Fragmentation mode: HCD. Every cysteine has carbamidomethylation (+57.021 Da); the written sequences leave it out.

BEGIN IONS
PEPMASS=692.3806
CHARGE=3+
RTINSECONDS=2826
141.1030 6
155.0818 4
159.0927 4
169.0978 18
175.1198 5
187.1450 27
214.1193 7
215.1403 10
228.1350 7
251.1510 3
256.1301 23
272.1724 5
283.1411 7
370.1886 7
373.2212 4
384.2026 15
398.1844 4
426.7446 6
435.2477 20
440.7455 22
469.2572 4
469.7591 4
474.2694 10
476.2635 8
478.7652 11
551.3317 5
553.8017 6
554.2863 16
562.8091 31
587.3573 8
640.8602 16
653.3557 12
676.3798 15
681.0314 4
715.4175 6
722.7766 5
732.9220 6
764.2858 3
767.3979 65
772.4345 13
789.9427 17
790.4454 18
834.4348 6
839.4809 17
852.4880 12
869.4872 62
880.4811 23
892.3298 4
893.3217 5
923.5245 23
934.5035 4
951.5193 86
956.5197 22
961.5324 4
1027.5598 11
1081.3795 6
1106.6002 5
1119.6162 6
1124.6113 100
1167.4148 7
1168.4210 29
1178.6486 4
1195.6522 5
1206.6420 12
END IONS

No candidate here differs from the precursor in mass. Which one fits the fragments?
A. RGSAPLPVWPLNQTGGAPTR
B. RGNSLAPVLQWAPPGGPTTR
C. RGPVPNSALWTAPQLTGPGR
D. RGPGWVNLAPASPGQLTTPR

Final answer: D, RGPGWVNLAPASPGQLTTPR.

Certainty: very high
Assignments: 175.1198 y(1), 272.1724 y(2), 373.2212 y(3), 474.2694 y(4), 587.3573 y(5), 715.4175 y(6), 772.4345 y(7), 869.4872 y(8), 435.2477 y(8) 2+, 956.5197 y(9), 478.7652 y(9) 2+, 1027.5598 y(10), 1124.6113 y(11), 562.8091 y(11) 2+, 1195.6522 y(12), 554.2863 b(5), 653.3557 b(6), 767.3979 b(7), 384.2026 b(7) 2+, 880.4811 b(8), 440.7455 b(8) 2+, 951.5193 b(9), 476.2635 b(9) 2+, 1119.6162 b(11), 1206.6420 b(12), 469.7591 y(9)-H2O 2+, 1106.6002 y(11)-H2O, 553.8017 y(11)-H2O 2+, 852.4880 a(8), 923.5245 a(9), 1178.6486 a(12), 141.1030 int. AP-CO, 155.0818 int. GP, 169.0978 int. AP, 187.1450 int. LT-CO, 214.1193 int. VN, 215.1403 int. LT, 228.1350 int. NL, 256.1301 int. PAS, 283.1411 int. PGQ, 398.1844 int. GPGW, 159.0927 imm. W